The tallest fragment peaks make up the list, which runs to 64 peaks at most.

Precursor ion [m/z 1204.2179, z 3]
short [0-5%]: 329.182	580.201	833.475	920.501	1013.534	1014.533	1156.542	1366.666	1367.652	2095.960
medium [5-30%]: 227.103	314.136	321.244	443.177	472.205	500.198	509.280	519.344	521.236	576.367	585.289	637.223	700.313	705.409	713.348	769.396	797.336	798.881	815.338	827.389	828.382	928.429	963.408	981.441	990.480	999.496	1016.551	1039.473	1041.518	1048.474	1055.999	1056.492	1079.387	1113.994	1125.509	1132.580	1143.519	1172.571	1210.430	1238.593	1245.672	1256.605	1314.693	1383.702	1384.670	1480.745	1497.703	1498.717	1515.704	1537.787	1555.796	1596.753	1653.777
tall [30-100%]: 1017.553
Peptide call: EVDPSTGELQSLQMPESEGPSS(+79.97)LDPSQEGPTGLK(+4.03) [more likely than not]; EVDPSTGELQSLQMPESEGPS(+79.97)SLDPSQEGPTGLK(+4.03) [less likely]
Too few site-determining ions to place the modification firmly.
Protein: Sequestosome-1 (SQSTM1, Q13501)
Organism: Homo sapiens
Peaks accounted for for the leading candidate:
mz,ion
227.103,internal PE
314.136,internal PES
321.244,y3
329.182,internal LQS
443.177,internal PESE
472.205,internal PSTGE
500.198,internal PESEG
509.280,y10²⁺
519.344,y5
576.367,y6
580.201,internal PSS(+79.97)LD
585.289,internal PSTGEL
705.409,y7
797.336,b8-H2O
798.881,y15²⁺
815.338,b8
827.389,y16²⁺
833.475,y8
920.501,y9
928.429,b9
1017.553,y10
1048.474,y20²⁺
1056.492,b10
1113.994,y21²⁺
1125.509,b11-H2O
1132.580,y11
1143.519,b11
1238.593,b12-H2O
1245.672,y12
1256.605,b12
1314.693,y13-H3PO4
1384.670,b13
1497.703,b14-H2O
1498.717,b14-H2O iso1
1515.704,b14
1555.796,y16-H3PO4
1596.753,y15
1653.777,y16
2095.960,y20

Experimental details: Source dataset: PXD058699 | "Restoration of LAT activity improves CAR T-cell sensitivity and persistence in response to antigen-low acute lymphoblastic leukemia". The biological material was derived from Homo sapiens. Experimental condition: strain: Jurkat (CD22BBz CAR clone) co-incubated with NALM6; material: cells; time: 15 min co-incubation; extract: phosphopeptides (TiO2 and Fe-NTA enrichment); fraction: high pH fraction 6. The protease here was trypsin. The mass spectrometer used was Q Exactive HF-X, with HCD as the fragmentation method.